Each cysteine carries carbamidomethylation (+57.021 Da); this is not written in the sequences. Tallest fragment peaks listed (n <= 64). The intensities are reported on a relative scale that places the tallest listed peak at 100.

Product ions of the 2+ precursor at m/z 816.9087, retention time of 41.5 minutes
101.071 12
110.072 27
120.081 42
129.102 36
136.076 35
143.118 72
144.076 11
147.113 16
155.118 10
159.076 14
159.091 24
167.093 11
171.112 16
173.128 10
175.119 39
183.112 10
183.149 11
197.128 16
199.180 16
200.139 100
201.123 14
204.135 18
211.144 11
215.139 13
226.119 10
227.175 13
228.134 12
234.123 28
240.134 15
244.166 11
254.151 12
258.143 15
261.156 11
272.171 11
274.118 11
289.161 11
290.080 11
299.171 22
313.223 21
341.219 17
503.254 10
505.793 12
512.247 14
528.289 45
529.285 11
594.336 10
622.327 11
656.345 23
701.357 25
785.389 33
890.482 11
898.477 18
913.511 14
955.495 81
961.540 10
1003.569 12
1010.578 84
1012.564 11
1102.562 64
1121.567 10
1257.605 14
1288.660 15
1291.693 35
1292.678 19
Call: GLSSWFGLEQPAAGGR
Match probability: 0.99
Chemical formula: C73H109N21O22 | Calculated monoisotopic mass: 1631.8056 Da | Share of listed intensity explained: 37% | Precursor neutral mass: 1631.803 Da | Order taken from the database: G1-L2, P11-A13
Annotation: imm Q = 101.071, imm F = 120.081, a2+ = 143.118, imm W = 159.091, b2+ = 171.112, y1+ = 175.119, b3-H2O+ = 240.134, b3+ = 258.143, y3+ = 289.161, y6+ = 528.289, y7+ = 656.345, y8+ = 785.389, y9+ = 898.477, y10+ = 955.495, y11+ = 1102.562, y12+ = 1288.660

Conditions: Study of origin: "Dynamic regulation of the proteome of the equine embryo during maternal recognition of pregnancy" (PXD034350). The biological source of the sample is Equus caballus. Embryo samples concentrated on 10K Amicon filters, short SDS-PAGE, in-gel reduction, alkylation, LysC and trypsin digestion; nano-LC on a 50 cm C18 EasySpray column coupled to a Q Exactive HF-X, data-dependent acquisition, MaxQuant analysis. Digestion was done with trypsin. Fragmentation mode: HCD.